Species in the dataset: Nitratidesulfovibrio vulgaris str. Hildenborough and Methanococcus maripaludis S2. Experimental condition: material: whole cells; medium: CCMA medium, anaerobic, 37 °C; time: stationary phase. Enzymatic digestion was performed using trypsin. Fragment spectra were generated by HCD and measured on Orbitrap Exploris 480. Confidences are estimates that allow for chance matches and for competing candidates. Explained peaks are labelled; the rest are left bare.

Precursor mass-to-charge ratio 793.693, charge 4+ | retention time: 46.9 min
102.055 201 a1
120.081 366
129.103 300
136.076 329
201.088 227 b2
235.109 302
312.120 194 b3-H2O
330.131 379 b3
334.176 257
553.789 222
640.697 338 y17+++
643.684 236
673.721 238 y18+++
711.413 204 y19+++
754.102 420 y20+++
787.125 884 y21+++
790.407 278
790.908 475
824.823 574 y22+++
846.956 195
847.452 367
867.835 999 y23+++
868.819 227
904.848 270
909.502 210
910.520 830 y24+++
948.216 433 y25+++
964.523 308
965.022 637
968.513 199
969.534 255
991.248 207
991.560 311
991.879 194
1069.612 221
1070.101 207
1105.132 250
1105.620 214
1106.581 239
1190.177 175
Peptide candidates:
1) EAELQEIVQLVGPDALPDRERVILEIAR (prob. 90%)
Elemental formula: C139H235N39O45
Calculated monoisotopic mass: 3170.7299 Da
Explained intensity: 44%
Backbone bonds with an ion: 10 of 27
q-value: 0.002
Measured neutral mass: 3170.743 Da
Order not fixed by the main ion series: E1-A2, G12-R28